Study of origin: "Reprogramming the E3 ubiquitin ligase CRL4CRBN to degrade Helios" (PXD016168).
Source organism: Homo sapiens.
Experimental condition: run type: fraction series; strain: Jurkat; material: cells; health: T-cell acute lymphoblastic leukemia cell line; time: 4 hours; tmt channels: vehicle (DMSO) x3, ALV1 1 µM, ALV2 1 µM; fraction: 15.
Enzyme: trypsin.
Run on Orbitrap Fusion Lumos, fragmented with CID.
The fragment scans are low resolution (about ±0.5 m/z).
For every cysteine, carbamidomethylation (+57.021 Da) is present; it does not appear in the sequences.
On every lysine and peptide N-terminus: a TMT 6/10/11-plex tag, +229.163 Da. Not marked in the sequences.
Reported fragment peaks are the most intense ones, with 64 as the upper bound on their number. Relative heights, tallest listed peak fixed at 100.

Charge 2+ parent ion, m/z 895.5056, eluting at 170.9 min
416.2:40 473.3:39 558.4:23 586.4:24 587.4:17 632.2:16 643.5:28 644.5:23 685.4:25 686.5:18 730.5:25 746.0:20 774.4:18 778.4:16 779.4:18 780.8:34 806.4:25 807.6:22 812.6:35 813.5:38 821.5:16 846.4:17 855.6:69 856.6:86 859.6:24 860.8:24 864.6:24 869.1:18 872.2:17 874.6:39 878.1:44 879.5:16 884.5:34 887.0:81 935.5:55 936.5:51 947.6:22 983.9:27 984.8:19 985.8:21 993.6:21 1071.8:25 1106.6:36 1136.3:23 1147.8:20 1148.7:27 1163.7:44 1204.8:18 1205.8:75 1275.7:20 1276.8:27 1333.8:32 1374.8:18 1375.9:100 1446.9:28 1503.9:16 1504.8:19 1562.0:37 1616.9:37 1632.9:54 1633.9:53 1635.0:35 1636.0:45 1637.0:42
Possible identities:
* GEGLGYEGLGLGIGLR, near certain
Mods: only the fixed ones
Formula: C77[13C]4H133N20[15N]O24
Mass error: +1.7 ppm
Intensity explained: 22%
Protein match: Histone-lysine N-methyltransferase SETD1B (SETD1B, Q9UPS6)
Organism: Homo sapiens
Observed mass: 1788.997 Da
Order not shown by the fragments: G8-L9, G10-L11, G12-R16
Marked peaks:
685.4  y7
855.6  y9
1147.8  y11
1204.8  y12
1374.8  y14
1503.9  y15
416.2  b2
473.3  b3
586.4  b4
643.5  b5
806.4  b6
935.5  b7
1275.7  b11
558.4  a4
778.4  a6
1504.8  y15 iso1